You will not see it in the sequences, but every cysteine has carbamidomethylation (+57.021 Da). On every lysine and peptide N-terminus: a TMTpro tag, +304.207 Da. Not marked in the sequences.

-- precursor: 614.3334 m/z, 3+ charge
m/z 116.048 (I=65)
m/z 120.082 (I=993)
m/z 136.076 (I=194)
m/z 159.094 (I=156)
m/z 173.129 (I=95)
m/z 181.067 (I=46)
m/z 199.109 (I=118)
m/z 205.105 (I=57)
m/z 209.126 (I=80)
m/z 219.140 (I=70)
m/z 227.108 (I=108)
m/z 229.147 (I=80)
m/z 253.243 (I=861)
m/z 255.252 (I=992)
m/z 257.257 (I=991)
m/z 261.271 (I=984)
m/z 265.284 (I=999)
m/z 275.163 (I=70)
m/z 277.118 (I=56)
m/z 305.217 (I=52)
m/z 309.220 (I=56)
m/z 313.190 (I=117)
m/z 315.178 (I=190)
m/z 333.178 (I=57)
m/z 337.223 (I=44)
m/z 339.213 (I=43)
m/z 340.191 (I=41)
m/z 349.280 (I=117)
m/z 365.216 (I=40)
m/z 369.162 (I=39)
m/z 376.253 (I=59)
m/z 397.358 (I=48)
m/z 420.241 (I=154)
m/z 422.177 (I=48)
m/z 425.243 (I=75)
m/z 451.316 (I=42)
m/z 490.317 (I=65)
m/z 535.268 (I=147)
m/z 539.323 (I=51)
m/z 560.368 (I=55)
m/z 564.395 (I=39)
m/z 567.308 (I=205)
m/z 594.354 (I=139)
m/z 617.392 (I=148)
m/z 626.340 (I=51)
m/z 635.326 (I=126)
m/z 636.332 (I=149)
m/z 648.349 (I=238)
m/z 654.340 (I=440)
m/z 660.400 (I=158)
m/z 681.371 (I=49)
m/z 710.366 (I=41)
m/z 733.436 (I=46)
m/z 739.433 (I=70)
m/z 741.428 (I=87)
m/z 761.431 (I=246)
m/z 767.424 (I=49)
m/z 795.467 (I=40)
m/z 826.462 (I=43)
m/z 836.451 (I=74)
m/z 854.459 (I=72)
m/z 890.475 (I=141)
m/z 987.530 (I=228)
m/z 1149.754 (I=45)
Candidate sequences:
1. DFSLSPEIILSCR | confident, 99%
Molecular formula: C75[13C]7H134N18[15N]2O25S
Monoisotopic mass: 1839.9725 Da
Bond coverage: 10 of 12
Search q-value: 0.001
Precursor neutral mass: 1839.978 Da
Peptide ends: one end was not made by the enzyme
Interpreted peaks:
m/z 120.082: imm. F
m/z 420.241: b1
m/z 422.177: y3
m/z 535.268: y4
m/z 567.308: b2
m/z 626.340: a3
m/z 636.332: b3-H2O
m/z 648.349: y5
m/z 654.340: b3
m/z 739.433: a4
m/z 761.431: y6
m/z 767.424: b4
m/z 826.462: a5
m/z 836.451: b5-H2O
m/z 854.459: b5
m/z 890.475: y7
m/z 987.530: y8

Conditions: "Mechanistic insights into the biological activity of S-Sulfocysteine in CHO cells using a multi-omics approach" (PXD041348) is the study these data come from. Sample: Cricetulus griseus. Recorded for this sample: run type: fraction series; strain: CHO-K1 GS; material: cells; extract: tryptic peptides, high pH reversed-phase fraction; fraction: fraction 3. The digestion used trypsin. The data come from timsTOF Pro.